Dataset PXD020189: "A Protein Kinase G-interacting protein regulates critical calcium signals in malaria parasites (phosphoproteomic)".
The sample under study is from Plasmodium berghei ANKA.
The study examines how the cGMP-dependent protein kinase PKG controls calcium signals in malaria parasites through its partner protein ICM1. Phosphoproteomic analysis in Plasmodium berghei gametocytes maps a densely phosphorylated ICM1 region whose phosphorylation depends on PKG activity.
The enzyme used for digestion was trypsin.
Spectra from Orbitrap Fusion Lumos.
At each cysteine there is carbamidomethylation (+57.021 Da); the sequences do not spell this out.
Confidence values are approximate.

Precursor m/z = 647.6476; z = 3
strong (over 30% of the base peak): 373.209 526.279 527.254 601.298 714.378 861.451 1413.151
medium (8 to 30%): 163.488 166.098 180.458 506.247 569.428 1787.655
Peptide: KPYHYNNYFLNNPEK (90%)
Mods: none | Molecular formula: C91H125N23O25 | Mass error: -0.4 ppm | Share of listed intensity explained: 59% | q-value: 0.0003 | Protein match: non-specific serine/threonine protein kinase (PBANKA_0401100, A0A509ADR3) | Organism: Plasmodium berghei
Assignments:
- y7, 861.451
- y6, 714.378
- y3, 373.209
- y5, 601.298
- b4, 526.279